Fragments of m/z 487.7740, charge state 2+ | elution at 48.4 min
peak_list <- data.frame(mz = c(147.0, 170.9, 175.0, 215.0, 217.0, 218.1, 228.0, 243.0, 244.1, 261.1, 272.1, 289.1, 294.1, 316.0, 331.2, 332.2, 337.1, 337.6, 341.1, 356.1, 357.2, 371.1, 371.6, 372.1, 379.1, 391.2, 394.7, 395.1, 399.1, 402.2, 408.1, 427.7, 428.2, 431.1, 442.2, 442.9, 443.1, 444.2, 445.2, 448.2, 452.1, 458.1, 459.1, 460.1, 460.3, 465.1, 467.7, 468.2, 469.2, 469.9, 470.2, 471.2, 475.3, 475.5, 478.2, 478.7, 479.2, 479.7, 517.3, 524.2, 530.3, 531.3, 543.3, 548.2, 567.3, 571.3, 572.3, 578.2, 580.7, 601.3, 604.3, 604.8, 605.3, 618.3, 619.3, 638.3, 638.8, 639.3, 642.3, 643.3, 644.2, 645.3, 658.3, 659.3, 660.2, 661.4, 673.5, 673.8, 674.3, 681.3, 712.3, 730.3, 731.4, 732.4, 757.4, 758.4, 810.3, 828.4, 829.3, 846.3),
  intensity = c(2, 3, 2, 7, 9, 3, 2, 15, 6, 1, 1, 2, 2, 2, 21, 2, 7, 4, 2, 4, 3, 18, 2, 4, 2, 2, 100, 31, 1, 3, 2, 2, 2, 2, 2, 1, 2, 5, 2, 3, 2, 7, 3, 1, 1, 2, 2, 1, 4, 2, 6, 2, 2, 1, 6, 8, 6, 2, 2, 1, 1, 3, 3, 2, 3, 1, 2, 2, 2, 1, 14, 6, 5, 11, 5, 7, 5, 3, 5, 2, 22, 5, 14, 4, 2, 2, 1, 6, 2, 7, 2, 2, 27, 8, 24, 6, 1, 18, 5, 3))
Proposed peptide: SENLSLRR - 60%
Neutral mass: 973.533 Da
What each peak is: b2 at 217.0; y2 at 331.2; y6-H2O++ or y6-NH3++ at 371.1; b6 at 644.2; b6 iso1 at 645.3

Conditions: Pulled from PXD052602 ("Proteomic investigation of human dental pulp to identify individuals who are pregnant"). Sample species: Homo sapiens. The sample: material: dental pulp. The protein sample was treated with trypsin for digestion. Mass spectrometer LTQ Orbitrap Elite, fragmentation CID. Fragment tolerance: 0.5 m/z.